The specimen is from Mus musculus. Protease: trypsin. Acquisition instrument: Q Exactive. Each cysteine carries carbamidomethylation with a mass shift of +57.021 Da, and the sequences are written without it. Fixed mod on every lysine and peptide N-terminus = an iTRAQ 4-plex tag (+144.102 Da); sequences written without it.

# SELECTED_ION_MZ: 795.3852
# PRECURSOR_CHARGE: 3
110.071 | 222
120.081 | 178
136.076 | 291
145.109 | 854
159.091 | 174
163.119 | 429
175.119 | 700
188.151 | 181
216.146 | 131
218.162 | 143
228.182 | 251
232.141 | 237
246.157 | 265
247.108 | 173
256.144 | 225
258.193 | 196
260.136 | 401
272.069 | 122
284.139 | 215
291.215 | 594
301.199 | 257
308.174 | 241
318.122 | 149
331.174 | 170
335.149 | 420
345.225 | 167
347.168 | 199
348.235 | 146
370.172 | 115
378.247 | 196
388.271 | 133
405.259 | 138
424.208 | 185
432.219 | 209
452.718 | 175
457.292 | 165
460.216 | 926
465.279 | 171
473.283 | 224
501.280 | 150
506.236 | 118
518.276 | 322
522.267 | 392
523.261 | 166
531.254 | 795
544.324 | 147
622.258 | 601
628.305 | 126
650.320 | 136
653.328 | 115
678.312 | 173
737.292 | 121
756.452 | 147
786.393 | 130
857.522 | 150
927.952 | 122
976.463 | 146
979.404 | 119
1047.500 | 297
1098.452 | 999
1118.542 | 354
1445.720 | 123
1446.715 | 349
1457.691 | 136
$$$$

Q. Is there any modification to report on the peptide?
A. None to report.

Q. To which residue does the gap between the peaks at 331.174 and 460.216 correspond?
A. The match is glutamate (E): gap 129.042, residue mass 129.043.

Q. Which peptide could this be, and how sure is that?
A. DAEAPWLSKPTYDSAECR
Assignment confidence: very high, 99%

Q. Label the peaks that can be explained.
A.
mz,ion
1098.452,y9+
460.216,b3+
145.109,whole tag
531.254,b4+
175.119,y1+
622.258,y5+
335.149,y2+
260.136,b1+
136.076,immonium Y
232.141,a1+
432.219,a3+
159.091,immonium W
331.174,b2+
457.292,internal-SKP
318.122,y2-NH3+
756.452,internal-PWLSK
1457.691,y11+
628.305,b5+
737.292,y6+

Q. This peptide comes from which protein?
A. Isoform 3 of Elongation factor 1-delta (Eef1d, P57776-3), residues 324 to 341 (shared; other genes: 1).

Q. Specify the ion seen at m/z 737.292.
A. You are looking at y6+ at m/z 737.292, which corresponds to the last 6 residues (DSAECR), charge 1+.